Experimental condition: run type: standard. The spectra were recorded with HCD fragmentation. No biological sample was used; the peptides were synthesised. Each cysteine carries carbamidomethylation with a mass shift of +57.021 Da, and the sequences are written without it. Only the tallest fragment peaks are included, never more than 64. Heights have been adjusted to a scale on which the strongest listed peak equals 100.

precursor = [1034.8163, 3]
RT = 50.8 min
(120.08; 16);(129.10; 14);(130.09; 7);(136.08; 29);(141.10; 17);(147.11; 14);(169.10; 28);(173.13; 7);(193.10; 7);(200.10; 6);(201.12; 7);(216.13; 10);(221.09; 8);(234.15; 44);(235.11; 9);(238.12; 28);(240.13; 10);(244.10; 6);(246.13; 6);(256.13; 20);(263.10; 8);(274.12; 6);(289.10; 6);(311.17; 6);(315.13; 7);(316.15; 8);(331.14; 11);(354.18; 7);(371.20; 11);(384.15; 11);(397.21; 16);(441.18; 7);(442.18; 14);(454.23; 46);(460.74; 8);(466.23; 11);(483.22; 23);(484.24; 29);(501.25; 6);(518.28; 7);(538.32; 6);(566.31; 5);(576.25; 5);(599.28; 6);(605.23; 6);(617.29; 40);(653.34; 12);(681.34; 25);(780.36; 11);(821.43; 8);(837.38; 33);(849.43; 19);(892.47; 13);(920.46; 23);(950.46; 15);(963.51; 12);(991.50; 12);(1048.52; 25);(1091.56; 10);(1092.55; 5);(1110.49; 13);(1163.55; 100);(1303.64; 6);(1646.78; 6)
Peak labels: 147.11 (y1); 234.15 (y2); 397.21 (y3); 454.23 (y4); 617.29 (y5); 780.36 (y6); 837.38 (y7); 950.46 (y8); 1110.49 (y9); 371.20 (b3); 518.28 (b4); 681.34 (b5); 849.43 (b7); 920.46 (b8); 460.74 (b8 2+); 991.50 (b9); 1048.52 (b10); 1163.55 (b11); 1646.78 (b16); 129.10 (y1-H2O); 130.09 (y1-NH3); 216.13 (y2-H2O); 599.28 (y5-H2O); 354.18 (b3-NH3); 501.25 (b4-NH3); 653.34 (a5); 821.43 (a7); 892.47 (a8); 963.51 (a9); 141.10 (internal PA-CO); 169.10 (internal PA); 173.13 (internal SL-CO); 193.10 (internal GY-CO); 200.10 (internal AQ); 201.12 (internal SL); 221.09 (internal GY); 235.11 (internal DF-CO); 238.12 (internal PAS-H2O); 240.13 (internal PAA); 246.13 (internal CL-CO); 256.13 (internal PAS); 263.10 (internal DF); 274.12 (internal CL); 289.10 (internal QC); 311.17 (internal PAAA); 315.13 (internal AAGD); 316.15 (internal SLD); 331.14 (internal CLG); 384.15 (internal GYY); 441.18 (internal GYYG); 483.22 (internal PAAAGD); 484.24 (internal PASLD); 566.31 (internal VRFY); 120.08 (Imm-F); 136.08 (Imm-Y)
Peptide: DVRFYPAAAGDPASLDFAQCLGYYGYSK
Assignment confidence: confident, 99%
Mods: only the fixed ones | Chemical formula: C142H200N34O43S | Monoisotopic mass: 3101.4229 Da | Precursor mass error: +1.3 ppm | Explained intensity: 93% | Order not fixed by the main ion series: D1-R3, P6-A7, P12-D16, F17-Q19